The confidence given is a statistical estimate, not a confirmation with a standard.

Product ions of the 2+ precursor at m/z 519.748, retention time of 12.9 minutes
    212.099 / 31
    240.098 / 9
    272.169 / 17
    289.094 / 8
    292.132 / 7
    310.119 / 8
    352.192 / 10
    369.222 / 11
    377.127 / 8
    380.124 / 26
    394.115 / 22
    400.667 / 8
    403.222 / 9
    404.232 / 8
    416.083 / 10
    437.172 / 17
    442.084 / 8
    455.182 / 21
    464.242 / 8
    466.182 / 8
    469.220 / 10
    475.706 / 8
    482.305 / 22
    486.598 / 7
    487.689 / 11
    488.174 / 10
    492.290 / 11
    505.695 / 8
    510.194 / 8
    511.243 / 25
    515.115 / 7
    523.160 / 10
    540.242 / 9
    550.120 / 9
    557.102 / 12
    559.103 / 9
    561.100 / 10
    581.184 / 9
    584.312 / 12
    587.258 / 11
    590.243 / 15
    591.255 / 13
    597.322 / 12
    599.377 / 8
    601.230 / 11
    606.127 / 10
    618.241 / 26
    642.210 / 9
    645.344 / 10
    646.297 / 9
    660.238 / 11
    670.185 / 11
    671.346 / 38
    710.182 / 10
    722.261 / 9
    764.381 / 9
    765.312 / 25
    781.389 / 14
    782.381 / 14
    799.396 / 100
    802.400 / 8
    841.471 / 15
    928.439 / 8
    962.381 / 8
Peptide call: QE[Dehydrated]QSYFVR
Confidence: leaning
Measured neutral mass: 1037.481 Da
Fragment matches: [(584.31, "y4"), (671.35, "y5"), (799.40, "y6"), (240.10, "b2"), (455.18, "b4"), (618.24, "b5"), (765.31, "b6"), (404.23, "y3-NH3"), (781.39, "y6-H2O"), (782.38, "y6-NH3"), (437.17, "b4-H2O"), (601.23, "b5-NH3"), (212.10, "a2"), (511.24, "precursor-NH3 2+")]

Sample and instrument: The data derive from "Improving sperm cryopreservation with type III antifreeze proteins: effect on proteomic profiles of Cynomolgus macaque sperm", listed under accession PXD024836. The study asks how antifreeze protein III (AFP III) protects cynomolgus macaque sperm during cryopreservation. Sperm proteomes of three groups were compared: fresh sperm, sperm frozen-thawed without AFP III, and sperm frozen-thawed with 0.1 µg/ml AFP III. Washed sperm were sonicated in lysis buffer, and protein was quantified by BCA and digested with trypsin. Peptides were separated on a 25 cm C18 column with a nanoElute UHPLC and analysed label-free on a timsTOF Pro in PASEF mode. Experimental condition: organism: Macaca fascicularis; material: sperm. Digestion: trypsin. Instrument for these spectra: timsTOF Pro.